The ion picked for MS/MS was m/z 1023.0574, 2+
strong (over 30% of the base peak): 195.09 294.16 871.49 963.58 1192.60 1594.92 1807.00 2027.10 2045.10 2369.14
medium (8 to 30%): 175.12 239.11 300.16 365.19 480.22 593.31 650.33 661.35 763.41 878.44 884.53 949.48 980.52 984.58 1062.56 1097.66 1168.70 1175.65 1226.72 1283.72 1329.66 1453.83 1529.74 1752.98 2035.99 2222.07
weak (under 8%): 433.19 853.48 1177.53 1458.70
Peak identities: 175.12: y1, 239.11: b2, 433.19: b4-H2O, 884.53: y8, 1226.72: y11, 1594.92: y15, 1807.00: y17, 2045.10: parent
Call: HTPDPATVTLQGPLTDLLR
Confidence: 90%
Modifications: none | Intensity explained: 20% | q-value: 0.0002 | Taxon: Streptomyces rimosus

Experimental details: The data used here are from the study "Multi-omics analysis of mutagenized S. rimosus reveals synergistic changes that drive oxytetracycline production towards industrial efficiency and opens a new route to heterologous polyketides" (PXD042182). Sample origin: Streptomyces rimosus subsp. rimosus. Sample details: material: cells. Protease for the digest: trypsin. Acquisition was done on Q Exactive HF. Charge deconvolution was applied to those fragments whose charge was readable.